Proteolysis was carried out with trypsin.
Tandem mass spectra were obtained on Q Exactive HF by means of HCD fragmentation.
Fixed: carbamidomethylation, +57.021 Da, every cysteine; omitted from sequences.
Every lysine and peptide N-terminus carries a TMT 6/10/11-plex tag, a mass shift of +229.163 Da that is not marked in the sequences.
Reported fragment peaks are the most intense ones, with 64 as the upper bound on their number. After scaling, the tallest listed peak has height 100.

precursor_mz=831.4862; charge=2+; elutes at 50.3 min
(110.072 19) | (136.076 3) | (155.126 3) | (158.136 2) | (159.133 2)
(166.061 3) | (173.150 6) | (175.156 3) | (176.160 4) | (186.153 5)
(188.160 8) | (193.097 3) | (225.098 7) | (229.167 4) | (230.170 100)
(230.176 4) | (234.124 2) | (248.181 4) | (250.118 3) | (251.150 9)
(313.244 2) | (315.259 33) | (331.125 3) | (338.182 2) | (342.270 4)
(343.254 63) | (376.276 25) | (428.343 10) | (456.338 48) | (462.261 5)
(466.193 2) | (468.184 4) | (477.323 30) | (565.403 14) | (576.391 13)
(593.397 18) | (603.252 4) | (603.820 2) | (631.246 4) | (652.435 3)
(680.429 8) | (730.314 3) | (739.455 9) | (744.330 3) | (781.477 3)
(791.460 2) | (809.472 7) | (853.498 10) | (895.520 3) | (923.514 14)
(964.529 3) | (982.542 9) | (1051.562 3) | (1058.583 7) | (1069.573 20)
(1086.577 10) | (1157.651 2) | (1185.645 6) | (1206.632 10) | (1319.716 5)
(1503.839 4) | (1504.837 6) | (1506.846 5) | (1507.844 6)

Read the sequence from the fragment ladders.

In neutral form, the 2+ precursor at m/z 831.4862 has a mass of 1660.958 Da.

The y series goes from the C-terminus, and its starting value is water plus a proton (19.018):
y1 376.276: +357.258 = K(+229.16)
y2 477.323: +101.047 = T
y3 576.391: +99.068 = V
y4 739.455: +163.064 = Y
y5 853.498: +114.043 = N
y6 982.542: +129.044 = E
y7 1069.573: +87.031 = S
y8 1206.632: +137.059 = H
y9 1319.716: +113.084 = L/I
Beyond the last y ion, up to the whole peptide (MH+): 342.25 = L/I with the terminal +229.16

For the b series, read from the N-terminus and start from a proton (1.007):
b1 343.254: +342.247 = L/I with the terminal +229.16
b2 456.338: +113.084 = L/I
b3 593.397: +137.059 = H
b4 680.429: +87.032 = S
b5 809.472: +129.043 = E
b6 923.514: +114.042 = N
b7 1086.577: +163.063 = Y
b8 1185.645: +99.068 = V
Remaining mass between the last b ion and MH+ - H2O: 458.31 = perhaps K(+229.16) + T (order unknown)

The matching peptide is LLHSENYVTK; 1660.955 Da is its calculated mass. Caveat: nothing in these steps tells L from I.

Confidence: high
Peak annotations: 376.276 is y1; 477.323 is y2; 576.391 is y3; 739.455 is y4; 853.498 is y5; 982.542 is y6; 1069.573 is y7; 1206.632 is y8; 603.820 is y8^2; 1319.716 is y9; 343.254 is b1; 456.338 is b2; 593.397 is b3; 680.429 is b4; 809.472 is b5; 923.514 is b6; 462.261 is b6^2; 1086.577 is b7; 1185.645 is b8; 964.529 is y6-H2O; 1051.562 is y7-H2O; 791.460 is b5-H2O; 315.259 is a1; 428.343 is a2; 565.403 is a3; 652.435 is a4; 781.477 is a5; 895.520 is a6; 1058.583 is a7; 1157.651 is a8; 225.098 is int HS; 251.150 is int LH; 331.125 is int SEN; 338.182 is int LHS; 468.184 is int HSEN; 110.072 is imm. H; 136.076 is imm. Y; 230.170 is tag ion